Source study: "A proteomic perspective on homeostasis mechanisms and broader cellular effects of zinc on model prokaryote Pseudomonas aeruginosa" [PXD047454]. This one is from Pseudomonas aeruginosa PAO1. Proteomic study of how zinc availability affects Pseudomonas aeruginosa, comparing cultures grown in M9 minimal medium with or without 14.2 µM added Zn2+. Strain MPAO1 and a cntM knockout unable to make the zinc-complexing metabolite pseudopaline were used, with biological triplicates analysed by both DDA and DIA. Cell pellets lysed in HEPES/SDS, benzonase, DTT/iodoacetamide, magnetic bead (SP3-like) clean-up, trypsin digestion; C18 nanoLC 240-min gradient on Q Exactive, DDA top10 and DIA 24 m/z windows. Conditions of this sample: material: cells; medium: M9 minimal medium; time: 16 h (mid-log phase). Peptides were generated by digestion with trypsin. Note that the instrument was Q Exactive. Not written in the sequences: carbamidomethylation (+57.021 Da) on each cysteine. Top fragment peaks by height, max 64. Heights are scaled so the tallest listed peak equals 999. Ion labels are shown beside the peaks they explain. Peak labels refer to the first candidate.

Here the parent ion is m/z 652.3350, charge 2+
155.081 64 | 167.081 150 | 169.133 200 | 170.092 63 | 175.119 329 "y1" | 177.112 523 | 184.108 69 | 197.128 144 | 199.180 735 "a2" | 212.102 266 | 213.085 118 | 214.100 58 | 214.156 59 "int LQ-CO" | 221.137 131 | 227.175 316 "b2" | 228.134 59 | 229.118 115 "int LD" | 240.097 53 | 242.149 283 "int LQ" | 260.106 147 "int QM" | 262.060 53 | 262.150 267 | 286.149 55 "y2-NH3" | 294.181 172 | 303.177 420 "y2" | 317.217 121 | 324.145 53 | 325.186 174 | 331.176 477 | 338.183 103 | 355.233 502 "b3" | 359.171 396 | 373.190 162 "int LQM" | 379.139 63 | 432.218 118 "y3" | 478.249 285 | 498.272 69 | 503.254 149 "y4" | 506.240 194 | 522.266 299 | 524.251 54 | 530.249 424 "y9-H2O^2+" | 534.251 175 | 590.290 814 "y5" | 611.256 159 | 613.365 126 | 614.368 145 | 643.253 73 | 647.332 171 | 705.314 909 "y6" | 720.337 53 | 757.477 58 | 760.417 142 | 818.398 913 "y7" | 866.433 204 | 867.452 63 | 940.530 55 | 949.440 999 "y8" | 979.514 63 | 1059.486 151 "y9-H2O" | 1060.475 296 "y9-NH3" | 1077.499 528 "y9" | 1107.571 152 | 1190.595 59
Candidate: ILQMLDSAEQR (very strong)
Elemental formula: C54H94N16O19S | Monoisotopic mass: 1302.6602 Da | Error: -3.6 ppm | Bonds covered: 9 of 10 | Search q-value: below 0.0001 | Protein: Ferric uptake regulation protein (fur, Q03456) | Location: 21-31 | Organism: Pseudomonas aeruginosa | Observed mass: 1302.655 Da | Residues the ladder does not order: none